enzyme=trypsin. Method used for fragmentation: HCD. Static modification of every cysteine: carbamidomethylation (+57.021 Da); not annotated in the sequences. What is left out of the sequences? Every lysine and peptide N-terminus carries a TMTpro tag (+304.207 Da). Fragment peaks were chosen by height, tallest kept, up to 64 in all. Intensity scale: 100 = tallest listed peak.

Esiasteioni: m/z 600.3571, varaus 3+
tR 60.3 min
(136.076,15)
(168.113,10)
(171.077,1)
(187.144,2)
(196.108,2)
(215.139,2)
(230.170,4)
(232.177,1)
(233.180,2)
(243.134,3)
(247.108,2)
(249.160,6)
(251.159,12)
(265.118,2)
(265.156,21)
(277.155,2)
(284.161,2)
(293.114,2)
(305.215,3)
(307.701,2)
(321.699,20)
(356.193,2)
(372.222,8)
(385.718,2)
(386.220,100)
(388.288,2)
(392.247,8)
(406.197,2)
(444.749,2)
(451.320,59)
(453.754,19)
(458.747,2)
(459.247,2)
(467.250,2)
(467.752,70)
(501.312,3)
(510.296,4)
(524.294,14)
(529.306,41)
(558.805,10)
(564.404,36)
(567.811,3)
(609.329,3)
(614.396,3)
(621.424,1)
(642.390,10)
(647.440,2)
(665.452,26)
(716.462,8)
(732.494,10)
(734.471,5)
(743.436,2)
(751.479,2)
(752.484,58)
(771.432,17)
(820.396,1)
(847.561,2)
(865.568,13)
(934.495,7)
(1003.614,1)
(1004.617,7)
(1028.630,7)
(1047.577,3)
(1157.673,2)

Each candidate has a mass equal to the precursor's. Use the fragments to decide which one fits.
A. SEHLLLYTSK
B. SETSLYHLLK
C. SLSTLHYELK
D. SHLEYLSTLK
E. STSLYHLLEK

The answer is D, SHLEYLSTLK.

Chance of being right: 99%
Marked peaks: 136.076 is immonium Y, 187.144 is int(TL-CO), 215.139 is int(TL), 243.134 is int(LE), 249.160 is int(YL-CO), 265.118 is int(EY-CO), 265.156 is b2²⁺, 277.155 is int(YL), 293.114 is int(EY), 305.215 is cleaved tag, 321.699 is b3²⁺, 386.220 is b4²⁺, 392.247 is b1, 406.197 is int(LEY), 451.320 is y1, 458.747 is b5-H2O²⁺, 459.247 is b5-H2O²⁺ iso1, 467.752 is b5²⁺, 501.312 is a2, 524.294 is b6²⁺, 529.306 is b2, 558.805 is b7-H2O²⁺, 564.404 is y2, 567.811 is b7²⁺, 609.329 is b8-H2O²⁺, 614.396 is a3, 642.390 is b3, 647.440 is y3-H2O, 665.452 is y3, 734.471 is y4-H2O, 743.436 is a4, 752.484 is y4, 771.432 is b4, 847.561 is y5-H2O, 865.568 is y5, 934.495 is b5, 1028.630 is y6, 1047.577 is b6, 1157.673 is y7